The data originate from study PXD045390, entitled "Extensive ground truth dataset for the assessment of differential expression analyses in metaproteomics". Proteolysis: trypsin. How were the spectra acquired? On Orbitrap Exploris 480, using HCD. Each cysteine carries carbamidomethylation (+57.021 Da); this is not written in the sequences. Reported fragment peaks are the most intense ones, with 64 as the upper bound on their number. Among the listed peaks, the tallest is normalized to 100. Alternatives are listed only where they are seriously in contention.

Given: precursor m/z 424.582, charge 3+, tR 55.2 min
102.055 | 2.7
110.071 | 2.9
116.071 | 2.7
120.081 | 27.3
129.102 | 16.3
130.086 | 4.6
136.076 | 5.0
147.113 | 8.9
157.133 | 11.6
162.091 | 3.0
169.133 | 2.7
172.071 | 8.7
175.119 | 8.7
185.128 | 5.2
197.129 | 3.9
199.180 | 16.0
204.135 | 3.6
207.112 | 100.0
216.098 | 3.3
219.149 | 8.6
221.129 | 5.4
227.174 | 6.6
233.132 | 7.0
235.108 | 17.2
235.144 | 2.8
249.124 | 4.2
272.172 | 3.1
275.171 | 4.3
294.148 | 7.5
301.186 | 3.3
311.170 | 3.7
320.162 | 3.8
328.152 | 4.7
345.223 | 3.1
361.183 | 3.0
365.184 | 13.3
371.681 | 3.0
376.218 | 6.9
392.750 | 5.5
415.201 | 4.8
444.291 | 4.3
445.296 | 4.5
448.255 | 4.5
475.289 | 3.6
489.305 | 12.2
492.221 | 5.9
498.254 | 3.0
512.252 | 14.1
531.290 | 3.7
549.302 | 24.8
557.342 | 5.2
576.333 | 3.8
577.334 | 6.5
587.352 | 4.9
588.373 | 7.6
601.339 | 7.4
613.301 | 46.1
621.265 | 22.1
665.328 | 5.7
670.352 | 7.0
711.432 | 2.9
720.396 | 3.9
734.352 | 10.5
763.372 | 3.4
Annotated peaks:
y1+: 147.113
y2+: 204.135
y3+: 275.171
y4+: 376.218
y5+: 489.305
b7+: 670.352
y1-H2O+: 129.102
y1-NH3+: 130.086
Peptide candidates:
#1 KAALDNGILTAGK (confidence 90%)
Modifications: none
Chemical formula: C55H98N16O18
Calculated monoisotopic mass: 1270.7245 Da
Matched intensity: 11%
Neutral mass: 1270.724 Da
Order not fixed by the main ion series: K1-G7